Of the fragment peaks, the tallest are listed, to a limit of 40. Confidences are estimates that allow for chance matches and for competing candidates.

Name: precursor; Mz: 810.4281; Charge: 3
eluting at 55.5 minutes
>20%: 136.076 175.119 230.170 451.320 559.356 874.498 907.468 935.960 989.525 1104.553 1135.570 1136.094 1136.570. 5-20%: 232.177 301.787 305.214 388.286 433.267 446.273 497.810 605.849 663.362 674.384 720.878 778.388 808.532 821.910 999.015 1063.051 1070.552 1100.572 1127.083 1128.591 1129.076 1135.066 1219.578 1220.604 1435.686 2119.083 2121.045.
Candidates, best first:
  (tmtpro)-QK(tmtpro)ESEDDDSLDISAIR [99%]
Mods: a TMTpro tag on the N-terminus and a TMTpro tag on K2; Molecular formula: C89[13C]14H171N23[15N]4O39; Calculated mass: 2428.2579 Da; Matched intensity: 53%; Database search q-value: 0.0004; Measured neutral mass: 2428.262 Da
Annotated peaks: 175.119: y1; 305.214: whole tag; 446.273: y4; 497.810: b3++; 559.356: y5; 605.849: b5++; 663.362: b6++; 674.384: y6; 720.878: b7++; 778.388: b8++; 821.910: b9++; 874.498: y8; 935.960: b11++; 989.525: y9; 1104.553: y10; 1219.578: y11

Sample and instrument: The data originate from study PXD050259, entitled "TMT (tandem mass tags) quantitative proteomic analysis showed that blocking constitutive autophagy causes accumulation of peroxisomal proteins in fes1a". The sample was taken from Arabidopsis thaliana. Sample conditions: material: seedlings; medium: MS solid medium. Digestion was done with trypsin. Instrument: Q Exactive HF (fragmentation by HCD).